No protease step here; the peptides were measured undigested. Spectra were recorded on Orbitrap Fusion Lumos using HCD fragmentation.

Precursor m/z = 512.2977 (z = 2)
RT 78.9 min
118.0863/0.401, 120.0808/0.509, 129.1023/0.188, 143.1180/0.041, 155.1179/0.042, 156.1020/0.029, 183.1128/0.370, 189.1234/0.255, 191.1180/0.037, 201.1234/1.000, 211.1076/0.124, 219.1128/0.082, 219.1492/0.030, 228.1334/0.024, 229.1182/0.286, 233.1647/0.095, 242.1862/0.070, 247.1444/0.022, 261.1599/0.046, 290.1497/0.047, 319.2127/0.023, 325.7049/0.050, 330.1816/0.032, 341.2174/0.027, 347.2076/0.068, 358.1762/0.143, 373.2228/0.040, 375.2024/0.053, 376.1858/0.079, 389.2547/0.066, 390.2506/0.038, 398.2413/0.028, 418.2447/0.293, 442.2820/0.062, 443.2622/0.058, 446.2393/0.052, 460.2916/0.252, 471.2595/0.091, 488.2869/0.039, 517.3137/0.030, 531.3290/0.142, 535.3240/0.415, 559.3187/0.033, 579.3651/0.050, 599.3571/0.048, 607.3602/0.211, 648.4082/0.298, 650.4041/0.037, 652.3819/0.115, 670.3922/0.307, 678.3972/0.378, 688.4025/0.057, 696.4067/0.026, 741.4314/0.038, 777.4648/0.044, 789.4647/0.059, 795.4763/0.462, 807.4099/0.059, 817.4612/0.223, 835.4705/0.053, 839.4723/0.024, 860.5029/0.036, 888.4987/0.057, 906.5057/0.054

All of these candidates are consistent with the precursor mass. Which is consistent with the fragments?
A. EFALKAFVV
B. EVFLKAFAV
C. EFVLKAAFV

EVFLKAFAV, candidate B.

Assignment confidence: 0.99
Peak annotations:
201.1234,a2
120.0808,imm. F
795.4763,y7
535.3240,y5
118.0863,y1
670.3922,b6-H2O
648.4082,y6
418.2447,KAFA internal
229.1182,b2
189.1234,y2
460.2916,FLKA internal
817.4612,b7-H2O
358.1762,b3-H2O
211.1076,b2-H2O
233.1647,FL-CO internal
471.2595,b4-H2O
219.1128,AF internal
376.1858,b3
242.1862,LK internal
347.2076,KAF internal
389.2547,FLK internal
888.4987,b8-H2O
688.4025,b6
906.5057,b8
835.4705,b7
599.3571,b5-H2O
290.1497,AFA internal
261.1599,FL internal
191.1180,AF-CO internal
219.1492,VF-CO internal
398.2413,y7^2
247.1444,VF internal